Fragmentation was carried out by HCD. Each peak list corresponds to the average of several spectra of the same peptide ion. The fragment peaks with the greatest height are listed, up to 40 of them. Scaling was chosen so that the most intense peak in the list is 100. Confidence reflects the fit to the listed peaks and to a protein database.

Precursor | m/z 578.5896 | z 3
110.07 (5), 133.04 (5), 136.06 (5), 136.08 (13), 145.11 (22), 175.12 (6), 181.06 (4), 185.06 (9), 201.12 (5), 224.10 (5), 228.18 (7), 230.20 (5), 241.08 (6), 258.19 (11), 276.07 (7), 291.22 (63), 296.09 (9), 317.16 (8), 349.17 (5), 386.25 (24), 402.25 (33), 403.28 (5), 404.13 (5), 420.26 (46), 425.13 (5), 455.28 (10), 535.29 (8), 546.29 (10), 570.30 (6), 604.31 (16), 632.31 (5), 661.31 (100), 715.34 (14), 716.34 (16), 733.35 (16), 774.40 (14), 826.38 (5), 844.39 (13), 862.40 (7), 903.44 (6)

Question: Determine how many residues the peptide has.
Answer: It has 11 residues.

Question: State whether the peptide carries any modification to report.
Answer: Yes (an iTRAQ 4-plex tag on the N-terminus, carbamidomethylation on C3, phosphorylation on S8 and an iTRAQ 4-plex tag on K11).

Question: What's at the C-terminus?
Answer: It is lysine (K).

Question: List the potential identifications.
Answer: [+144.1021]-IQC[+57.0215]DIEES[+79.9663]DEK[+144.1021] (prob. 0.99)

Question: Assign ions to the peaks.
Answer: imm(C(cam)) = 133.04, intact tag = 145.11, a1 = 230.20, b1 = 258.19, int(C[+57.0215]D) = 276.07, y1 = 291.22, b2 = 386.25, y2-18 = 402.25, int(QC[+57.0215]D) = 404.13, y2 = 420.26, y3 = 535.29, b3 = 546.29, y4-98 = 604.31, b4 = 661.31, y5-98 = 733.35, b5 = 774.40, y6-98 = 862.40, b6 = 903.44

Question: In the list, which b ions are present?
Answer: b1, b2, b3, b4, b5 and b6.

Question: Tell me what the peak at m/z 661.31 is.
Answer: m/z 661.31: b4, the first 4 residues (IQCD), charge 1+.

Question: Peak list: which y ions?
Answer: y1, y2 and y3.